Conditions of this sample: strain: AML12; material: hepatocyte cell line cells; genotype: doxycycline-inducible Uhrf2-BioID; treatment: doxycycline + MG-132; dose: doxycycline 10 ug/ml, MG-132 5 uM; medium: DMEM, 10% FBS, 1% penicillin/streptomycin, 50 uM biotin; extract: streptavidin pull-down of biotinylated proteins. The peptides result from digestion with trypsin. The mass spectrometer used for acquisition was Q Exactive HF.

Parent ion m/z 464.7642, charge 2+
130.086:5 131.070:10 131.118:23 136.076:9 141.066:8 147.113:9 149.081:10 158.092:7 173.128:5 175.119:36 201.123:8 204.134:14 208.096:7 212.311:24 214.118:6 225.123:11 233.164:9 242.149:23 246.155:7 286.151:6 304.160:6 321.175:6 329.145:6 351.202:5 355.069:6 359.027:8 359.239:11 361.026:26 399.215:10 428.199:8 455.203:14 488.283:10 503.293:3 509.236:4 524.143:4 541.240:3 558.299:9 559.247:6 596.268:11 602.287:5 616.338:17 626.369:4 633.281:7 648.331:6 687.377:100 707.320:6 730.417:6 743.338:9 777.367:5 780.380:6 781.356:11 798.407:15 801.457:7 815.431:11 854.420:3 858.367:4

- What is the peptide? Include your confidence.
  LQAQEIAR
Estimated confidence: 99%

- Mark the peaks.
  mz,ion
158.092,y1-NH3+
175.119,y1+
225.123,b2-NH3+
242.149,b2+
246.155,y2+
329.145,internal AQE
359.239,y3+
399.215,y7-H2O++
488.283,y4+
616.338,y5+
687.377,y6+
798.407,y7-NH3+
815.431,y7+

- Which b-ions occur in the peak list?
  b2.

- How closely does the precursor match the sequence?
  Theoretical m/z 464.7642; mass error +0.1 ppm.